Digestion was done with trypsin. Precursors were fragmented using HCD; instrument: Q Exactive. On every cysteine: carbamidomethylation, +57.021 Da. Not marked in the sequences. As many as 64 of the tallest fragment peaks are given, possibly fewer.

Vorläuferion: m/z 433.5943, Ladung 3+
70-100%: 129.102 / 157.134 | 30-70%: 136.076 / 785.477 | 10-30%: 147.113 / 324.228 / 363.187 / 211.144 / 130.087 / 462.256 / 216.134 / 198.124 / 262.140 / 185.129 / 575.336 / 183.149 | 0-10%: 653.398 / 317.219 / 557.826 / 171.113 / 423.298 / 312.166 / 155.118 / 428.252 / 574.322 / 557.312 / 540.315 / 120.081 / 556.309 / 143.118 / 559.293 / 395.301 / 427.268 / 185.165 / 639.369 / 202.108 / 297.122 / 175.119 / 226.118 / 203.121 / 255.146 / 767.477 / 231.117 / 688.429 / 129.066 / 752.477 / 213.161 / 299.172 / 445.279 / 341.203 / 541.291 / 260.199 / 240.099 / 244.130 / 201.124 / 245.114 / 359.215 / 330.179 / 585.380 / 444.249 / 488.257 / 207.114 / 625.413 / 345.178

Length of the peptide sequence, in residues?
It contains 13 residues.

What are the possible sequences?
1. ALGGSKPLLVTDK (confidence 0.99)

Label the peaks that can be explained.
129.102 [y1-H2O] | 157.134 [a2] | 785.477 [y7] | 147.113 [y1] | 324.228 [internal PLL] | 363.187 [y3] | 130.087 [y1-NH3] | 462.256 [y4] | 262.140 [y2] | 185.129 [b2] | 575.336 [y5] | 557.826 [y11++] | 423.298 [internal PLLV] | 639.369 [internal PLLVTD] | 688.429 [y6] | 299.172 [b4] | 244.130 [y2-H2O] | 245.114 [y2-NH3] | 330.179 [internal GGSK] | 444.249 [y4-H2O] | 345.178 [y3-H2O]
Likely also present: KMVEAYEQGLK/3 at m/z 432.56, with 260.199 [y2] | 317.219 [y3] | 445.279 [y4] | 488.257 [b4] | 559.293 [b5] | 574.322 [y5]